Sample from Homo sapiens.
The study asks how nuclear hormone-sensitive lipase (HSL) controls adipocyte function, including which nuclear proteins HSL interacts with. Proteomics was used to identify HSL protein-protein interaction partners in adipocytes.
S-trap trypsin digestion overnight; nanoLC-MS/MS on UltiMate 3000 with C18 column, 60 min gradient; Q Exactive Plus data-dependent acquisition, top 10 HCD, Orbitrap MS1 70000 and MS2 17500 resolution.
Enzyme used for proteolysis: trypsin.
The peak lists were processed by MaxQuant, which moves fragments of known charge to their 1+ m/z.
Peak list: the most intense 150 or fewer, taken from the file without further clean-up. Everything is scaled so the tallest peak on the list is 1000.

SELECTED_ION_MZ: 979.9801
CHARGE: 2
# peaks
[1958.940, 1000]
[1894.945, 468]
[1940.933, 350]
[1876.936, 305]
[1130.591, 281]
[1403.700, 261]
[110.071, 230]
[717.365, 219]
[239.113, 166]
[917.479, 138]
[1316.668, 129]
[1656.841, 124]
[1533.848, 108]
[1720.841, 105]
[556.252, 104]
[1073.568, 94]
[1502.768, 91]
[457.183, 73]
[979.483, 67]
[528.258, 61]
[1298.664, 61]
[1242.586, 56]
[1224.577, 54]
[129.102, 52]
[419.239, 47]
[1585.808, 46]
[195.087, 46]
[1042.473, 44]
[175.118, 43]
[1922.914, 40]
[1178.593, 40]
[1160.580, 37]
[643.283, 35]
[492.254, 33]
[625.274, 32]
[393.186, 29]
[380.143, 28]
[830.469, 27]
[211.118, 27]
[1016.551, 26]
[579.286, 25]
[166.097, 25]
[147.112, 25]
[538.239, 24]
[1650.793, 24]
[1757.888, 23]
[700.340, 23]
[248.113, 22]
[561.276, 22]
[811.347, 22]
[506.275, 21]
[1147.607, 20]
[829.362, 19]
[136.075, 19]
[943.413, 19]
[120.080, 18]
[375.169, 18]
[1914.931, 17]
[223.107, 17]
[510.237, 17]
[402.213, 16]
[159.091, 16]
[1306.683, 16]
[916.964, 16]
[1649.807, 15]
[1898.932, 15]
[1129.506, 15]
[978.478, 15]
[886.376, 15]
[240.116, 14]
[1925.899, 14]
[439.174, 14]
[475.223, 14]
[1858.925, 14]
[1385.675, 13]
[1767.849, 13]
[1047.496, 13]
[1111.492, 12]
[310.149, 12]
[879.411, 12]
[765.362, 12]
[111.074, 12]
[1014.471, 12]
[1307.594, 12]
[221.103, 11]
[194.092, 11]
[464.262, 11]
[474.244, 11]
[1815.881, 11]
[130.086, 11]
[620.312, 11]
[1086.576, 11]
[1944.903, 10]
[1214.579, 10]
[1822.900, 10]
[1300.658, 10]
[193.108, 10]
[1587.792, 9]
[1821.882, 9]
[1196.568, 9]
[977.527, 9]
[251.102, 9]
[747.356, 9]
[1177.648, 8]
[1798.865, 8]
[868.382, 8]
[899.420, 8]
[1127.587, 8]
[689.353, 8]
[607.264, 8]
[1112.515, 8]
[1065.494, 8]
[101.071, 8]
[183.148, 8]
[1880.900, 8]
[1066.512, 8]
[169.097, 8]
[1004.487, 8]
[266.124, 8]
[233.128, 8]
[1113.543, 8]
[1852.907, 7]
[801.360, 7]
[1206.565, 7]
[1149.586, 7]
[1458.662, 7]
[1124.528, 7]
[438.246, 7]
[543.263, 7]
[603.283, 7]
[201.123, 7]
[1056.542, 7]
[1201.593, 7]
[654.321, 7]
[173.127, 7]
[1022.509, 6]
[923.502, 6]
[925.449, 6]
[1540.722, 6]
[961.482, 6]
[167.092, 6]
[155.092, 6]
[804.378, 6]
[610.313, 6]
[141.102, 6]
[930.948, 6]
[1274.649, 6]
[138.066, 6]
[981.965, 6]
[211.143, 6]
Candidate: HTAM[+15.9949]VSWGGVSIPNSPFR
Match probability: 99%
Runners-up: -
Formula: C87H131N25O25S | Calculated monoisotopic mass: 1957.9469 Da | Intensity explained: 64% | Protein: Filamin-A (FLNA, P21333) | Species: Homo sapiens | Precursor neutral mass: 1957.946 Da | Order taken from the database: P16-F17
Ion assignments:
| m/z | ion |
|---|---|
| 110.071 | imm(H) |
| 111.074 | imm(H) isotope |
| 120.080 | imm(F) |
| 159.091 | imm(W) |
| 173.127 | internal SI-CO |
| 175.118 | y1 |
| 183.148 | internal IP-CO |
| 201.123 | internal SI |
| 211.118 | a2 |
| 211.143 | internal IP |
| 221.103 | b2-H2O |
| 239.113 | b2 |
| 240.116 | b2 isotope |
| 310.149 | b3 |
| 393.186 | b4-CH4SO |
| 402.213 | y3-NH3 |
| 419.239 | y3 |
| 439.174 | b4-H2O |
| 457.183 | b4 |
| 492.254 | b5-CH4SO |
| 506.275 | y4 |
| 528.258 | a5 |
| 538.239 | b5-H2O |
| 556.252 | b5 |
| 579.286 | b6-CH4SO |
| 603.283 | y5-NH3 |
| 620.312 | y5 |
| 625.274 | b6-H2O |
| 643.283 | b6 |
| 700.340 | y6-NH3 |
| 717.365 | y6 |
| 765.362 | b7-CH4SO |
| 811.347 | b7-H2O |
| 829.362 | b7 |
| 879.411 | b9-CH4SO |
| 886.376 | b8 |
| 917.479 | y8 |
| 943.413 | b9 |
| 978.478 | b10-CH4SO |
| 1016.551 | y9 |
| 1042.473 | b10 |
| 1056.542 | y10-NH3 |
| 1073.568 | y10 |
| 1111.492 | b11-H2O |
| 1129.506 | b11 |
| 1130.591 | y11 |
| 1178.593 | b12-CH4SO |
| 1224.577 | b12-H2O |
| 1242.586 | b12 |
| 1298.664 | y12-H2O |
| 1316.668 | y12 |
| 1403.700 | y13 |
| 1502.768 | y14 |
| 1540.722 | b15 |
| 1585.808 | y15-CH4SO |
| 1649.807 | y15 |
| 1656.841 | y16-CH4SO |
| 1720.841 | y16 |
| 1757.888 | y17-CH4SO |
| 1821.882 | y17 |
| 1822.900 | y17 isotope |
| 1958.940 | prec |